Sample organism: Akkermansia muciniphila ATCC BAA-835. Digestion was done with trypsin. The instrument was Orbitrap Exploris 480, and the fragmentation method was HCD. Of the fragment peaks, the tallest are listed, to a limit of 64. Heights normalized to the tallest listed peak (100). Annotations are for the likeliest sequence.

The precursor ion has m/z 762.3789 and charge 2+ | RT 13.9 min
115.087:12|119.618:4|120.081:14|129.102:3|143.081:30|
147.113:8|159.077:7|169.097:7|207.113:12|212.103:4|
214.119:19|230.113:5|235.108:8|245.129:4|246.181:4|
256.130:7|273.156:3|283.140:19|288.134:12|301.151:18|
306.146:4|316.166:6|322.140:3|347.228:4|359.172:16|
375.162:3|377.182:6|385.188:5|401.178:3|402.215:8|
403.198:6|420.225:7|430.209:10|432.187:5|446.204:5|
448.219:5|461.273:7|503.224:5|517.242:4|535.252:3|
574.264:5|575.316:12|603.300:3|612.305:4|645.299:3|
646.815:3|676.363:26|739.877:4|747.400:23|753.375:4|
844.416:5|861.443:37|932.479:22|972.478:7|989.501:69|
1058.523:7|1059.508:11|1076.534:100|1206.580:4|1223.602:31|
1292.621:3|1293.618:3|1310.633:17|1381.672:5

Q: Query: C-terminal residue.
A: K, lysine.

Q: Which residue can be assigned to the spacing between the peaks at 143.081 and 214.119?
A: gap=71.038; residue=alanine (A); residue mass=71.037

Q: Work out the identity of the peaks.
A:
* 147.113 = y(1) +K
* 246.181 = y(2) +V
* 347.228 = y(3) +T
* 461.273 = y(4) +N
* 575.316 = y(5) +N
* 676.363 = y(6) +T
* 747.400 = y(7) +A
* 861.443 = y(8) +N
* 932.479 = y(9) +A
* 989.501 = y(10) +G
* 1076.534 = y(11) +S
* 1223.602 = y(12) +F
* 612.305 = y(12)++
* 1310.633 = y(13) +S
* 1381.672 = y(14) +A
* 143.081 = b(2) +AA
* 214.119 = b(3) +A
* 301.151 = b(4) +S
* 448.219 = b(5) +F
* 535.252 = b(6) +S
* 129.102 = y(1)-H2O
* 844.416 = y(8)-NH3
* 972.478 = y(10)-NH3
* 1058.523 = y(11)-H2O
* 1059.508 = y(11)-NH3
* 1206.580 = y(12)-NH3
* 603.300 = y(12)-H2O++
* 1292.621 = y(13)-H2O
* 1293.618 = y(13)-NH3
* 646.815 = y(13)-H2O++
* 283.140 = b(4)-H2O
* 430.209 = b(5)-H2O
* 517.242 = b(6)-H2O
* 574.264 = b(7)-H2O
* 645.299 = b(8)-H2O
* 115.087 = a(2)
* 273.156 = a(4)
* 420.225 = a(5)
* 753.375 = parent-H2O++
* 159.077 = int. AS
* 207.113 = int. SF-CO
* 212.103 = int. AAS-H2O
* 230.113 = int. AAS
* 235.108 = int. SF
* 288.134 = int. ASF-H2O
* 306.146 = int. ASF
* 322.140 = int. SFS
* 377.182 = int. AASF
* 401.178 = int. NATN
* 120.081 = imm(F)

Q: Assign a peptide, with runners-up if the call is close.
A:
  AAASFSGANATNNTVK (prob. 99%)

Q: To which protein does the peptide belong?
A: Tetratricopeptide TPR_2 repeat protein (Amuc_0025, B2UL83), residues 624 to 639.